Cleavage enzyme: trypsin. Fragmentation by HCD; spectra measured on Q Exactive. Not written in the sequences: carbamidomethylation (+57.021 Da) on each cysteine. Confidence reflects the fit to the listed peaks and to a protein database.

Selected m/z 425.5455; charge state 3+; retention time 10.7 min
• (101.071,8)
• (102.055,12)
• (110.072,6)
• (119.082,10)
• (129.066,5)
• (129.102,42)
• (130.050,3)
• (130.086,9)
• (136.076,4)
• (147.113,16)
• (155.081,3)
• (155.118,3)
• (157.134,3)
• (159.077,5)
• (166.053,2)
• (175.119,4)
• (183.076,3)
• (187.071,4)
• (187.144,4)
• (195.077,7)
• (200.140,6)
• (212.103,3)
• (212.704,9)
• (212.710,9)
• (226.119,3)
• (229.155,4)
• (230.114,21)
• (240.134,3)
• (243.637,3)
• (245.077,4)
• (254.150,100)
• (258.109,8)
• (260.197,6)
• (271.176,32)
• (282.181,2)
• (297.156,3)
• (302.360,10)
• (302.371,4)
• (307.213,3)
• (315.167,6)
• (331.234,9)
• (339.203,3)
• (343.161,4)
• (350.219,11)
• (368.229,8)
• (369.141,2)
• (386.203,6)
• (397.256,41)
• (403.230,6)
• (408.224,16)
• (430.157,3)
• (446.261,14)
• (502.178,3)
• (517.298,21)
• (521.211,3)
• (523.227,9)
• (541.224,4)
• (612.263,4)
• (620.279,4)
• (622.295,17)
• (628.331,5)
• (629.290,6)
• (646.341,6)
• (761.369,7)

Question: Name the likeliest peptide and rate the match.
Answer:
* AKDAQDEADAIK (99%)

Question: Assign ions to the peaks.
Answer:
147.113 → y(1)
260.197 → y(2)
331.234 → y(3)
446.261 → y(4)
517.298 → y(5)
646.341 → y(6)
761.369 → y(7)
200.140 → b(2)
315.167 → b(3)
386.203 → b(4)
629.290 → b(6)
129.102 → y(1)-H2O
130.086 → y(1)-NH3
628.331 → y(6)-H2O
297.156 → b(3)-H2O
612.263 → b(6)-NH3
258.109 → internal ADA
430.157 → internal DAQD
101.071 → Imm-Q
102.055 → Imm-E

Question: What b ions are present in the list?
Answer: b2, b3, b4 and b6.

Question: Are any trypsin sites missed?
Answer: 1, located after K2.

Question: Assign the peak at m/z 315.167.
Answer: Ion b(3) is the peak at m/z 315.167: the first 3 residues (AKD), charge 1+.

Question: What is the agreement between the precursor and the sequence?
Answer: Calculated m/z: 425.5456; error: -0.3 ppm.